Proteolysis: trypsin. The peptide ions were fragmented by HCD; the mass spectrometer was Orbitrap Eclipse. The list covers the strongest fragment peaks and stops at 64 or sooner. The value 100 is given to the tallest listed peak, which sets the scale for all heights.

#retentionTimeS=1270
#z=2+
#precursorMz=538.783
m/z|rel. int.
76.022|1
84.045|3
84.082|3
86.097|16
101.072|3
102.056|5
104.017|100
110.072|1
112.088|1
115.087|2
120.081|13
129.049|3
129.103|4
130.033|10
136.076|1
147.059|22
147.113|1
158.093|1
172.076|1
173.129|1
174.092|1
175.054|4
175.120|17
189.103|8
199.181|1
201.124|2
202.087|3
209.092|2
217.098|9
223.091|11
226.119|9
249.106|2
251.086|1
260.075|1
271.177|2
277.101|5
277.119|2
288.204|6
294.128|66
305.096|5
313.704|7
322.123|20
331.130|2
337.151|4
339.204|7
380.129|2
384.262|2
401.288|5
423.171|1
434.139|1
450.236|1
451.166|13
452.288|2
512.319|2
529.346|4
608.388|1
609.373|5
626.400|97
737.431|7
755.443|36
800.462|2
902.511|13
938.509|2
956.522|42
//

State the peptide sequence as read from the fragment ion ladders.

The precursor ion at m/z 538.783 carries charge 2+, so its neutral mass is 1075.551 Da.

y series, C-terminal residue first, counted from water plus a proton (19.018):
y1 175.120: +156.102 = R
y2 288.204: +113.084 = L/I
y3 401.288: +113.084 = L/I
y4 529.346: +128.058 = Q
y5 626.400: +97.054 = P
y6 755.443: +129.043 = E
y7 902.511: +147.068 = F
Difference between MH+ and the last y ion: 174.05 = possibly S + S

From the N-terminus, the b series, with one proton (1.007) as its origin:
b? 322.123: +321.116 = an unassigned stretch
b? 451.166: +129.043 = E

These steps get as far as [174.05 Da]FEPQLLR, leaving the gaps open. Mass does not tell L from I, so L stands for either.

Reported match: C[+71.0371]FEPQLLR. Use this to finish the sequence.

174.05 = C[+71.0371] (calculated 174.046)
Peptide mass: 1075.548 Da (calculated).

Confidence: 0.90
Marked peaks: 84.045 -> imm E-H2O, 86.097 -> imm L/I, 101.072 -> imm Q, 102.056 -> imm E, 112.088 -> imm R-NH3, 120.081 -> imm F, 147.059 -> a1, 158.093 -> y1-NH3, 175.120 -> y1, 226.119 -> internal PQ, 271.177 -> y2-NH3, 277.119 -> internal FE, 288.204 -> y2, 294.128 -> a2, 313.704 -> y5++, 322.123 -> b2, 339.204 -> internal PQL, 384.262 -> y3-NH3, 401.288 -> y3, 423.171 -> a3, 451.166 -> b3, 452.288 -> internal PQLL, 512.319 -> y4-NH3, 529.346 -> y4, 609.373 -> y5-NH3, 626.400 -> y5, 737.431 -> y6-H2O, 755.443 -> y6, 902.511 -> y7